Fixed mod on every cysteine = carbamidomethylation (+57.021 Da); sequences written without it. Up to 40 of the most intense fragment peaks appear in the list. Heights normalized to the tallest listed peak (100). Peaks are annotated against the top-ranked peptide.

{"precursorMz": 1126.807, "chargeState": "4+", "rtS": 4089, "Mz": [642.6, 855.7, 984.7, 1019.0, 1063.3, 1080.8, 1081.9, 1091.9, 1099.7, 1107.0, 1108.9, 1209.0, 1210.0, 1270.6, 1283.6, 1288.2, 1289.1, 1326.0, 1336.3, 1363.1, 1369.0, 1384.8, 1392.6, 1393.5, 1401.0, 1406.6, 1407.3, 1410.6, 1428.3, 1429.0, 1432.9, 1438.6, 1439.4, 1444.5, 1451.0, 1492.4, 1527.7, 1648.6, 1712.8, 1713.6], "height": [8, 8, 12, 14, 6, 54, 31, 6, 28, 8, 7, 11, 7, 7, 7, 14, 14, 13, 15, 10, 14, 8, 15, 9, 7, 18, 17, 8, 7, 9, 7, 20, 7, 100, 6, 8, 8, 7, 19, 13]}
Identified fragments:
855.7,y(7)
984.7,b(17)++
1019.0,y(18)++ or b(28)+++
1080.8,y(9)
1081.9,y(9) iso1
1209.0,y(10)
1210.0,y(10) iso1
1270.6,b(23)++
1283.6,b(11)
1326.0,y(24)++
1336.3,b(24)++
1369.0,b(37)+++
1384.8,b(12)
1392.6,b(25)++ or y(37)+++
1406.6,b(38)+++
1428.3,b(26)++
1432.9,y(12)-H2O
1444.5,b(39)+++
1451.0,y(12)
1492.4,b(27)++
1527.7,b(28)++
1712.8,b(31)++
Putative peptide: DVDMAKEMSEFTKN[+0.9840]NILSQASQAMLAQANQQPQNVLQLLR [30%]; else DVDMAKEMSEFTKNN[+0.9840]ILSQASQAMLAQANQQPQNVLQLLR [25%]; else DVDMAKEMSEFTKNNILSQ[+0.9840]ASQAMLAQANQQPQNVLQLLR [20%]; else DVDMAKEMSEFTKNNILSQASQ[+0.9840]AMLAQANQQPQNVLQLLR [10%]
The doubt is over which residue is modified.
Source protein: Flagellin (hag, P02968)
Species: Bacillus subtilis

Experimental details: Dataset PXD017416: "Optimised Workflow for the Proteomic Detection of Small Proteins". Sampled organism(s): Bacillus subtilis subsp. subtilis str. 168. Sample details: strain: 168 trp+; material: cells (intracellular proteins); extract: Arg-C digest; method: LTQ Orbitrap Elite, CID. Which fragmentation method? CID. The fragment scans are low resolution (about ±0.5 m/z).